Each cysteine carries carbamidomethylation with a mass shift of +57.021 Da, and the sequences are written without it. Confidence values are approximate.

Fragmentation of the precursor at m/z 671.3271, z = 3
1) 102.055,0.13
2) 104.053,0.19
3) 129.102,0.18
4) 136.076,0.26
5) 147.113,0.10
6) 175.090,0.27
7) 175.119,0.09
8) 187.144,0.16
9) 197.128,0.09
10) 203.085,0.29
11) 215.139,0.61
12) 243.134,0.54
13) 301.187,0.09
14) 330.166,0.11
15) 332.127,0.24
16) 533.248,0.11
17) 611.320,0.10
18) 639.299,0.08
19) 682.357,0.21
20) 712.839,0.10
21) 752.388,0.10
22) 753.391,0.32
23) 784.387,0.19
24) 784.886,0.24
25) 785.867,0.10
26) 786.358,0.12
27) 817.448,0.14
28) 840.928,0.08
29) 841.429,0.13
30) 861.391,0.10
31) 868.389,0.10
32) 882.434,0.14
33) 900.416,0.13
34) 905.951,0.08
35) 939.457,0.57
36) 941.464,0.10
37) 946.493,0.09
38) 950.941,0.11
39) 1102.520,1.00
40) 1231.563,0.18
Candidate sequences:
1) MAELGTQLAHVDGGVPNM(ox)R [90%]
PTMs: oxidation on M18
Monoisotopic mass: 2010.9615 Da
Error: -1.0 ppm
Matched intensity: 27%
Precursor neutral mass: 2010.959 Da
Residues whose order the peaks leave open: M1-A2, G5-V11, D12-V15, P16-M18
Matched peaks:
203.085: b2
175.090: a2
332.127: b3
784.886: y15++ isotope
104.053: immonium M
784.387: y15++
841.429: y16++ isotope
102.055: immonium E
533.248: y4
861.391: y8
752.388: y15-CH4SO++
175.119: y1
840.928: y16++

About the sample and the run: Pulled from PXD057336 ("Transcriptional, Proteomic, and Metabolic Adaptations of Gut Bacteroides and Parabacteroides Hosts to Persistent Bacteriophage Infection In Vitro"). For digestion, trypsin was used. For these measurements the instrument was Orbitrap Exploris 480 and fragmentation was done by HCD.